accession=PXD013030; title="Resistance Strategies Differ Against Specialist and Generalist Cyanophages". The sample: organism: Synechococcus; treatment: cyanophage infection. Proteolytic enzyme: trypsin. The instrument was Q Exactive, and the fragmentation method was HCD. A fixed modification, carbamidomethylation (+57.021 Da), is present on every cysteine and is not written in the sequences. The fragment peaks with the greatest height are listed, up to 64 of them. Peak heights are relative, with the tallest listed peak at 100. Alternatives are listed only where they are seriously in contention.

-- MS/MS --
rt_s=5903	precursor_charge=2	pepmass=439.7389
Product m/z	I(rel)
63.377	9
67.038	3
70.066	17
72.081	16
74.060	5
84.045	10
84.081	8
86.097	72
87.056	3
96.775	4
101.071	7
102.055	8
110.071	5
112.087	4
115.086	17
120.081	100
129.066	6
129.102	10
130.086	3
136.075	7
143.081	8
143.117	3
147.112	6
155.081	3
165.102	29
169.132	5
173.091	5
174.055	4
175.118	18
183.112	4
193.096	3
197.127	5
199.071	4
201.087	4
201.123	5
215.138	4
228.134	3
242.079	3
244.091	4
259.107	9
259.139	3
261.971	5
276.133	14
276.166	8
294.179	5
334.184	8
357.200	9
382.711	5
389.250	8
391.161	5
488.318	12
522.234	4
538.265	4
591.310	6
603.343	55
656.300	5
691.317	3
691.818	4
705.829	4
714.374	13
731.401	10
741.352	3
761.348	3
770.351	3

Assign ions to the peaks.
{"y1": 175.118, "y2": 276.166, "y3": 389.250, "y4": 488.318, "y5": 603.343, "y6": 731.401, "b2": 276.133, "b3": 391.161, "y2-NH3": 259.139, "y6-NH3": 714.374, "y6-H2O++": 357.200, "b2-NH3": 259.107, "IT-H2O internal": 197.127, "IT internal": 215.138, "QD internal": 244.091, "imm. V": 72.081, "imm. T": 74.060, "imm. Q-NH3": 84.045, "imm. L/I": 86.097, "imm. Q": 101.071, "imm. R-NH3": 112.087, "imm. F": 120.081}

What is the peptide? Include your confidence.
{"FQDVITR": "almost certain, 99%"}

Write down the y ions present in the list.
y1, y2, y3, y4, y5 and y6.

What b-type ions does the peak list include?
b2 and b3.

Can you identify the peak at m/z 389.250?
The peak at m/z 389.250 comes from y3, that is, the last 3 residues (ITR), charge 1+.

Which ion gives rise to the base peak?
Ion: imm. F. m/z: 120.081. Corresponds to the immonium ion of phenylalanine.